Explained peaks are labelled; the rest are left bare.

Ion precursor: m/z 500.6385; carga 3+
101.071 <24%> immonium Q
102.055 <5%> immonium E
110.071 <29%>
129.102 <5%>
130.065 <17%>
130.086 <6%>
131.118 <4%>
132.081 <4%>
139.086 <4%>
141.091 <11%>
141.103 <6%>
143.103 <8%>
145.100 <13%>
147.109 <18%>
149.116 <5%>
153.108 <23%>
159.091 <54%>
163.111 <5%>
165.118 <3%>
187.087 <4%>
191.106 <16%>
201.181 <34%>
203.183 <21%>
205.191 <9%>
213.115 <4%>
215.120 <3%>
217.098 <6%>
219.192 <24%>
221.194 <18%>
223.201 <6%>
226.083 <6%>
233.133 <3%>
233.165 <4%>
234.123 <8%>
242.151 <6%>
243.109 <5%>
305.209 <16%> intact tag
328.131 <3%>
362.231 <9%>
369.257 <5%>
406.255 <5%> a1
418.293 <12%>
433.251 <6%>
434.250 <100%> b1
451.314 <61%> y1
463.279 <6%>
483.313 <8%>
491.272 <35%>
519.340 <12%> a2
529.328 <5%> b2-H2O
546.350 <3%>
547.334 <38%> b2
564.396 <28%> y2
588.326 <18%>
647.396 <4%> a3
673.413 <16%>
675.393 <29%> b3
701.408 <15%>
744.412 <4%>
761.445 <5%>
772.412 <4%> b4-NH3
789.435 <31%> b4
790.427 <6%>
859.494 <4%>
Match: [iTRAQ8plex]-ELQNFLK[iTRAQ8plex]
Reliability: 0.98
Chemical formula: C55[13C]14H114N16[15N]2O18
Precursor mass error: -2.1 ppm
Intensity explained: 40%
Bond coverage: 6 of 6
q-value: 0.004
Residues the ladder does not order: none

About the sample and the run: Species: Capra hircus. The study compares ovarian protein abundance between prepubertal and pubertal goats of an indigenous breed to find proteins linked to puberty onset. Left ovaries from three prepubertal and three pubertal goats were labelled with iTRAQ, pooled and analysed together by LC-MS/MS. Recorded for this sample: strain: Anhui white goat; material: ovary; itraq mix: prepubertal and pubertal ovaries. The proteins underwent trypsin digestion. Tandem mass spectra were obtained on Q Exactive HF.